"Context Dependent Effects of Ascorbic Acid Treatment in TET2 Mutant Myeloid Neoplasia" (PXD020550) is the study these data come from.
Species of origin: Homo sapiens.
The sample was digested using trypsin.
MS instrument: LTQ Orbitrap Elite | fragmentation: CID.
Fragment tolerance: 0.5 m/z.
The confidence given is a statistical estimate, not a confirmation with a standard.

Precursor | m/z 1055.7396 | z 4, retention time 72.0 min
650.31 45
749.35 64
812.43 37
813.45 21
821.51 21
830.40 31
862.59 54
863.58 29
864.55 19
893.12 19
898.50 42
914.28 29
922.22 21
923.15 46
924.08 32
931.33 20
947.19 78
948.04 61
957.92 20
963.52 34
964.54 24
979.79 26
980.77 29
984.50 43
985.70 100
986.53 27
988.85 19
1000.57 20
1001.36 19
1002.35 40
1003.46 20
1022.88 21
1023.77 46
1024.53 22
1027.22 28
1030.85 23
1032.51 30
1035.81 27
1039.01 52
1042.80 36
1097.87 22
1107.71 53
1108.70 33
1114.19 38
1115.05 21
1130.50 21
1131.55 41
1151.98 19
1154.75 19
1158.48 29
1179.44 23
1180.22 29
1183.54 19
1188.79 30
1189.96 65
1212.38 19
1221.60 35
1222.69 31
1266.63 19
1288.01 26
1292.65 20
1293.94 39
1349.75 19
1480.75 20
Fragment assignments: 650.31: y(5)+ | 749.35: y(6)+ | 862.59: y(7)+ | 963.52: y(8)+ | 1107.71: y(10)+ | 1221.60: y(11)+ | 1349.75: y(12)+ | 1480.75: y(13)+ | 923.15: y(16)++ | 947.19: y(24)+++ | 985.70: y(25)+++ | 830.40: b(8)+ | 931.33: b(9)+ | 1002.35: b(10)+ | 1188.79: b(21)++ | 812.43: b(8)-H2O+ | 984.50: b(18)++ or b(10)-H2O+ | 1266.63: b(12)+ or y(22)++ | 813.45: b(8)-H2O+ 13C | 863.58: y(7)+ 13C | 964.54: y(8)+ 13C | 1003.46: b(10)+ 13C | 1108.70: y(10)+ 13C | 1222.69: y(11)+ 13C
What it could be:
1. EGRPFSGVTAC[Trioxidation]LDFC[Carbamidomethyl]AHAHRDLHNMQNGSTLVC[Carbamidomethyl]TLTR: medium, 70%
Measured neutral mass: 4218.929 Da